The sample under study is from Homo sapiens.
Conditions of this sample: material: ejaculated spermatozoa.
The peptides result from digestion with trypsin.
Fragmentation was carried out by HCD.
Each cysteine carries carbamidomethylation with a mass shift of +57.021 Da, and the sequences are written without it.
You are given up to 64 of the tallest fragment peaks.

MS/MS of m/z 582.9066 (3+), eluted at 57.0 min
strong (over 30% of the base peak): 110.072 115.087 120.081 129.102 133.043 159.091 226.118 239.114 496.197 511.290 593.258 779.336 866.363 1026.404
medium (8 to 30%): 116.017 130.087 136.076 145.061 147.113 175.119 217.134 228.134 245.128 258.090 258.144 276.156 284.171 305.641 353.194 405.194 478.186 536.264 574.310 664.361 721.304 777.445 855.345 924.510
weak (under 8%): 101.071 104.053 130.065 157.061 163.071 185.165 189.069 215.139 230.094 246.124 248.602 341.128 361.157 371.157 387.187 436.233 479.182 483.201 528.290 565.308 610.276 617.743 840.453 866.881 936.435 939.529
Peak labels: 496.20 [b4], 226.12 [PQ internal], 593.26 [b5], 239.11 [b2], 110.07 [Imm-H], 1026.40 [y8], 159.09 [Imm-W], 866.36 [y7], 133.04 [Imm-C(cam)], 779.34 [y6], 129.10 [y1-H2O], 147.11 [y1], 405.19 [y3], 478.19 [b4-H2O], 258.14 [y2-H2O], 258.09 [PC internal], 276.16 [y2], 130.09 [y1-NH3], 721.30 [b6], 101.07 [Imm-Q], 387.19 [y3-H2O], 617.74 [y10-NH3²⁺], 104.05 [Imm-M], 361.16 [b6²⁺], 230.09 [PC-CO internal], 248.60 [b4²⁺], 483.20 [PCPQ internal], 189.07 [GM internal]
Peptide call: HTPCPQCSWGMEEK - 99%
Calculated mass: 1745.6960 Da; Intensity explained: 58%; Bond coverage: 9 of 13; Protein: Ethanolamine kinase 2 (ETNK2, Q9NVF9); Location: 19-32; Taxon: Homo sapiens; Observed mass: 1745.698 Da